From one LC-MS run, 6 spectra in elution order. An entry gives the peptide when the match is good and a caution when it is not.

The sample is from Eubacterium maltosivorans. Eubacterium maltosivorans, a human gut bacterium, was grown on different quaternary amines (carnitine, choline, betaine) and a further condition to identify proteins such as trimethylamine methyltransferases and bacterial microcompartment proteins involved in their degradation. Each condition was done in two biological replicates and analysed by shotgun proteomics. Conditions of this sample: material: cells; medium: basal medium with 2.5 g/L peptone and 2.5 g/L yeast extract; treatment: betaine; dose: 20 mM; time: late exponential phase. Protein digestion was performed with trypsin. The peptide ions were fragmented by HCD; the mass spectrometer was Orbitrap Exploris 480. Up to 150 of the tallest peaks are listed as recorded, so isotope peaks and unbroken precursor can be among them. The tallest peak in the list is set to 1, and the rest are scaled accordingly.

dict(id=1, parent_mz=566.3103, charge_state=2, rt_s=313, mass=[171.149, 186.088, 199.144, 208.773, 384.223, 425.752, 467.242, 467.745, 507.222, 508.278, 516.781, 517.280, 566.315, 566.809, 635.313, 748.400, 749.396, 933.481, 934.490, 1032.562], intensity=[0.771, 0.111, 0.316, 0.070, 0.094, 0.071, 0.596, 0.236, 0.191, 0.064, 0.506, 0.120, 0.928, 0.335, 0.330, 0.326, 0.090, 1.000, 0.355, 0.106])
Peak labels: 507.22: y4 | 635.31: y5 +K | 748.40: y6 +I | 933.48: y8 +GQ | 467.24: y8^2+ | 516.78: y9^2+ +V | 199.14: b2 +VV | 384.22: b4 +GQ | 171.15: a2 | 566.32: precursor^2+ | 186.09: int. GQ | 467.75: y8^2+ isotope | 517.28: y9^2+ isotope | 934.49: y8 isotope
Candidate: VVGQIKEGC[Propionamide]K, moderate
Observed mass: 1130.606 Da

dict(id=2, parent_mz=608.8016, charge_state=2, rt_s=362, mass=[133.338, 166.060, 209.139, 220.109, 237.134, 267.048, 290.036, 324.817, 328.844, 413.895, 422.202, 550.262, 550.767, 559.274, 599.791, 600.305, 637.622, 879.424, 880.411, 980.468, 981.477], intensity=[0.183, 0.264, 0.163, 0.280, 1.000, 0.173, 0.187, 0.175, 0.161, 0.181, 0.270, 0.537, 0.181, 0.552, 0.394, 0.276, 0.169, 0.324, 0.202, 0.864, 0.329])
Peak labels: 422.20: y3 +C[Propionamide]TK | 879.42: y8 | 980.47: y9 +T | 559.27: y10^2+ +H | 237.13: b2 +VH | 550.26: y10-H2O^2+ | 209.14: a2 | 599.79: precursor-H2O^2+ | 550.77: y10-H2O^2+ isotope | 981.48: y9 isotope
Candidate: VHTGLTADC[Propionamide]TK, weak
Observed mass: 1215.589 Da

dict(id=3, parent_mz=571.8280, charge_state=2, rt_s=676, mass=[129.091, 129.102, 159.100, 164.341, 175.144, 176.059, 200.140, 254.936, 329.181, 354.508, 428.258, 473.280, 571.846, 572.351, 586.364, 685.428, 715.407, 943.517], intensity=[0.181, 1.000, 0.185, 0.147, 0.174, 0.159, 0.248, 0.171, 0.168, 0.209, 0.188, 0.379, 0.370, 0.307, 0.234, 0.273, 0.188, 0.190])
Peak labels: 943.52: y9 | 200.14: b2 +KA | 473.28: b5 +TAT | 586.36: b6 +I | 685.43: b7 +V
Candidate: KATATIVIDPN, weak
Observed mass: 1141.641 Da

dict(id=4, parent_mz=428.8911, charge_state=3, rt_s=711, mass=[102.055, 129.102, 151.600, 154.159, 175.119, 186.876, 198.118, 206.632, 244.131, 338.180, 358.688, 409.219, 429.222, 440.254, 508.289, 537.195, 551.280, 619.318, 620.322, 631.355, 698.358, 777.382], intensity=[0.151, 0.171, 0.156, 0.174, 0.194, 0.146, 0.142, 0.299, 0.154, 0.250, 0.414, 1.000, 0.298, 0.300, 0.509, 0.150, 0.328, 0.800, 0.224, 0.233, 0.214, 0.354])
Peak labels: 175.12: y1 +R | 338.18: y2 +Y | 409.22: y3 +A | 508.29: y4 +V | 619.32: y5 +E[Dehydrated] | 358.69: y6^2+ +P | 244.13: b2 +KD | 440.25: b4 +PV | 777.38: b7 +EPE[Dehydrated] | 698.36: y6-H2O | 551.28: b5-H2O | 102.06: Imm-E | 620.32: y5 isotope
Candidate: KDPVEPE[Dehydrated]VAYR, moderate; alternatively KDPVE[Dehydrated]PEVAYR, very weak
Protein's organism: Eubacterium maltosivorans | Observed mass: 1283.651 Da

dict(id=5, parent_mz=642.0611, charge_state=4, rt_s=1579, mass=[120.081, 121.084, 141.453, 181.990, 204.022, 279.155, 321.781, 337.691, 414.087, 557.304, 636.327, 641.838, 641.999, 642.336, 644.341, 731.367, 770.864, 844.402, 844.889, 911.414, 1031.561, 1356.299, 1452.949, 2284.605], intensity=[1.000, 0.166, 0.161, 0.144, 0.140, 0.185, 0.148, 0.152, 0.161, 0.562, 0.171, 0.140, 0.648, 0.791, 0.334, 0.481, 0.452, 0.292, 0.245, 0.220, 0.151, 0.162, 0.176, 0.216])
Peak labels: 557.30: y5 | 279.16: y5^2+ | 644.34: y6 +S | 731.37: y7 +S | 911.41: b9 | 770.86: b15^2+ | 844.40: b16^2+ +F | 120.08: Imm-F | 121.08: Imm-F isotope
Candidate: AGERPEAAEKN[Deamidated]GTVEFFSSPIDGR, strong
PTMs: deamidation on N11 | Molecular formula: C110H169N31O40 | Bond coverage: 6 of 23 | Protein's organism: Eubacterium maltosivorans | Observed mass: 2564.215 Da | Order not shown by the fragments: A1-E9, K10-E15, P20-R24

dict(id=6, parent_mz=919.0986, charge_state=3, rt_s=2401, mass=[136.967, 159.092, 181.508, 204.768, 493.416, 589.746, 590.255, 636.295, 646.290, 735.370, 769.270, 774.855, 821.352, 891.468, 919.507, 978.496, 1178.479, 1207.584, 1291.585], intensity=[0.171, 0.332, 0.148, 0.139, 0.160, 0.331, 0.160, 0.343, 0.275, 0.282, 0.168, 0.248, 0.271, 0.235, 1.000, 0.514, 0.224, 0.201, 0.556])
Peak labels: 636.30: y6 | 735.37: y7 +V | 891.47: y9 +GV | 978.50: y10 +S | 1207.58: y12 +TQ | 821.35: b7 | 1178.48: b10 +PME | 589.75: b10^2+ | 1291.59: b11 +I | 646.29: b11^2+ | 774.86: b13^2+ +WA | 159.09: Imm-W
Candidate: PGWVEHDPMEIWATQSGVVSEAMAK, strong
PTMs: none | Molecular formula: C122H183N31O38S2 | Bond coverage: 8 of 24 | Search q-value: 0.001 | Protein's organism: Eubacterium maltosivorans | Observed mass: 2754.274 Da | Order not shown by the fragments: P1-D7, P8-E10, W12-A13, T14-Q15, G17-V18, S20-K25